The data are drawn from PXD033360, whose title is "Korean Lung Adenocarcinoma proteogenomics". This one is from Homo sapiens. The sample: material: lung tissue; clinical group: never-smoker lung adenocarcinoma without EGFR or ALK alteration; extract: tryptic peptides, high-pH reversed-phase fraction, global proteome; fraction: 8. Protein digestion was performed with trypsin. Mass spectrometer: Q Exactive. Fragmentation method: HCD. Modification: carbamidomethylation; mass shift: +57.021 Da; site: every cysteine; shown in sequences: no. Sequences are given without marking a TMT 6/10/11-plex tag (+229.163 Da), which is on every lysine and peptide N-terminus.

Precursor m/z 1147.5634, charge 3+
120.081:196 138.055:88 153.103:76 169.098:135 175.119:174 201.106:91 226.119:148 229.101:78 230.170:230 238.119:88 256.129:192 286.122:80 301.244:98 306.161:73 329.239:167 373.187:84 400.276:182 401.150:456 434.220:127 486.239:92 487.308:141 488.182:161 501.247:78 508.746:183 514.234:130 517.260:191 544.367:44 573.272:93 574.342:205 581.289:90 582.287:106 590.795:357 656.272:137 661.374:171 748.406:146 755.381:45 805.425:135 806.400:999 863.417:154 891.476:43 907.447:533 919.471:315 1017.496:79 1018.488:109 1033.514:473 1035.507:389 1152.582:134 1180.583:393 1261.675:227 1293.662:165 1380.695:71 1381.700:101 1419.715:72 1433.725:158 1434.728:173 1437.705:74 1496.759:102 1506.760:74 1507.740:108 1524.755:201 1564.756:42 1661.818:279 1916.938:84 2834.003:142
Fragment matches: y1 +R at 175.12; y2 +M at 306.16; y3 +Q at 434.22; y4 +F at 581.29; y6 +PQ at 806.40; y7 +T at 907.45; y8 +Q at 1035.51; y10 +IL at 1261.68; y12 +GD at 1433.73; y13 +M at 1564.76; y14 +P at 1661.82; y17 +PAS at 1916.94; b1 +V at 329.24; b2 +A at 400.28; b3 +S at 487.31; b4 +S at 574.34; b5 +S at 661.37; b6 +S at 748.41; b7 +G at 805.43; b8 +N at 919.47; b9 +N at 1033.51; b10 +F at 1180.58; b11 +L at 1293.66; b12 +S at 1380.70; b14 +GS at 1524.76; y8-H2O at 1017.50; y8-NH3 at 1018.49; b13-H2O at 1419.72; b14-NH3 at 1507.74; a1 at 301.24; a8 at 891.48; a10 at 1152.58; a14 at 1496.76; int. PA at 169.10; int. PM-CO at 201.11; int. PQ at 226.12; int. PM at 229.10; int. SPA-H2O at 238.12; int. SPA at 256.13; int. PMG at 286.12; int. PQF at 373.19; int. PMGD at 401.15; int. PQFQ at 501.25; int. PMGDI at 514.23; imm. F at 120.08; whole tag at 230.17; b12 isotope at 1381.70; y12 isotope at 1434.73
Potential peptides:
- VASSSSGNNFLSGSPASPMGDILQTPQFQMR, secure
Molecular formula: C144[13C]4H235N40[15N]O49S2
Calculated monoisotopic mass: 3439.6703 Da
Error: -0.6 ppm
From protein: Nuclear mitotic apparatus protein 1 (NUMA1, Q14980)
Residues: 187-217
Organism: Homo sapiens
Measured neutral mass: 3439.668 Da
Order not shown by the fragments: G13-S14, P15-S17, G20-D21, P26-Q27